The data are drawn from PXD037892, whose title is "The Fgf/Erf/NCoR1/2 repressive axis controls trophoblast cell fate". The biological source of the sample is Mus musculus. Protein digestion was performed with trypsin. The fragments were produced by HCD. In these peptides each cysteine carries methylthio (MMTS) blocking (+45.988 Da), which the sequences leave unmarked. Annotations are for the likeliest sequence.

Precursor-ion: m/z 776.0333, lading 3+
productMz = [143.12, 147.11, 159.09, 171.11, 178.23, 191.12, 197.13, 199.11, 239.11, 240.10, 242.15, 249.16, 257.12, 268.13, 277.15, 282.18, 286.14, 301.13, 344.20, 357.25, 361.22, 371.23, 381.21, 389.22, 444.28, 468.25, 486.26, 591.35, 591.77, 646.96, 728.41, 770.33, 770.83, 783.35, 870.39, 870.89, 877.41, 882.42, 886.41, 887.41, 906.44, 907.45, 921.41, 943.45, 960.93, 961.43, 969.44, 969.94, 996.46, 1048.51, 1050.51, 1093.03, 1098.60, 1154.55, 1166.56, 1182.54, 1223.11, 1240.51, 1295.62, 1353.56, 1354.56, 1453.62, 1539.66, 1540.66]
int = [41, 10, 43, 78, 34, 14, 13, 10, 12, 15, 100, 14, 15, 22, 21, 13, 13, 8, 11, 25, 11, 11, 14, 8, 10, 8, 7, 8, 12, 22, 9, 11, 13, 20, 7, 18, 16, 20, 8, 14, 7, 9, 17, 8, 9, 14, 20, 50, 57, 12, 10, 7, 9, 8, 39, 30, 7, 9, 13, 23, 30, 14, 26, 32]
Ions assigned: 147.11 is y1 +K, 357.25 is y3 +PL, 444.28 is y4 +S, 591.35 is y5 +F, 728.41 is y6 +H, 877.41 is y7 +C, 1353.56 is y11, 1539.66 is y13 +SV, 770.33 is y13++, 870.39 is y15++ +SI, 969.44 is y17++ +PT, 171.11 is b2 +GI, 242.15 is b3 +A, 389.22 is b4 +F, 960.93 is y17-NH3++, 143.12 is a2, 361.22 is a4, 268.13 is internal PTS-H2O, 286.14 is internal PTS, 486.26 is internal PTSIS, 770.83 is y13++ 13C, 961.43 is y17-NH3++ 13C, 1354.56 is y11 13C, 1540.66 is y13 13C
Suggested sequence: GIAFPTSISVNNCVCHFSPLK
Match probability: 99%
Calculated monoisotopic mass: 2325.0778 Da | Matched intensity: 44% | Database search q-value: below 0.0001 | From protein: Proliferation-associated protein 2G4 (Pa2g4, P50580) | Protein positions: 73-93 | Protein's organism: Mus musculus